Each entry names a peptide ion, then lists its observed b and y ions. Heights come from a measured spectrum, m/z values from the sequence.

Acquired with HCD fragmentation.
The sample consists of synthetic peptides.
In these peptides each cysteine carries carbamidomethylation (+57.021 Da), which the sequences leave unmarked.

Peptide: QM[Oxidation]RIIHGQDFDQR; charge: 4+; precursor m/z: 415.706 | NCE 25
175.119	100	y1
209.606	30	y3^2
283.140	50	y4^2
303.178	999	y2
327.508	20	b8^3
365.850	110	b9^3
398.218	40	b6^2
410.207	40	y10^3
418.204	709	y3
426.729	80	b7^2
453.215	20	b11^3
490.758	110	b8^2
511.253	30	y12^3
548.272	909	b9^2
565.273	100	y4
621.806	40	b10^2
658.370	40	b5
680.300	70	y5
865.380	20	y7

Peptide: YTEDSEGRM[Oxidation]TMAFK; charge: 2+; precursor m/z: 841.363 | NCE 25
294.181	999	y2
587.273	999	y10^2
1388.546	500	b12
1535.614	500	b13

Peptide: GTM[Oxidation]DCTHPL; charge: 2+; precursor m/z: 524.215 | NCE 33
132.102	30	y1
159.076	210	b2
229.155	999	y2
306.112	30	b3
366.214	150	y3
421.139	30	b4
445.181	180	y7^2
467.261	130	y4
495.705	40	y8^2
627.292	290	y5
742.319	709	y6
819.276	40	b7
889.354	340	y7

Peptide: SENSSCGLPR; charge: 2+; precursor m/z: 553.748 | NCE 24
175.119	90	y1
217.082	779	b2
272.172	999	y2
331.125	100	b3
385.256	120	y3
418.157	100	b4
442.277	300	y4
445.711	460	y8^2
505.189	80	b5
602.308	290	y5
689.340	569	y6
776.372	569	y7
835.325	100	b8
890.415	989	y8

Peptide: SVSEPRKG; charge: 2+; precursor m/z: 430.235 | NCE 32
187.108	210	b2
229.148	10	y4^2
274.140	30	b3
337.185	90	y6^2
386.719	60	y7^2
457.288	400	y4
586.331	60	y5
656.336	20	b6
673.363	999	y6

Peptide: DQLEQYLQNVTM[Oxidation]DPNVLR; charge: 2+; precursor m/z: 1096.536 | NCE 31
175.119	120	y1
244.093	559	b2
288.203	150	y2
357.177	250	b3
387.271	30	y3
486.219	190	b4
598.367	999	y5
614.278	120	b5
713.394	190	y6
777.341	260	b6
860.429	110	y7
890.425	100	b7
961.477	470	y8
1018.484	40	b8
1060.546	140	y9
1132.527	30	b9
1174.589	290	y10
1231.595	60	b10
1302.647	220	y11
1415.731	160	y12
1578.794	50	y13
1706.853	10	y14

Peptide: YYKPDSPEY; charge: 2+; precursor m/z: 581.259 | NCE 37
182.081	999	y1
311.124	60	y2
327.134	150	b2
408.177	430	y3
426.200	40	b7^2
455.229	70	b3
495.209	130	y4
552.282	70	b4
667.309	60	b5
707.288	220	y6
754.341	450	b6
835.383	350	y7
980.436	80	b8
998.447	70	y8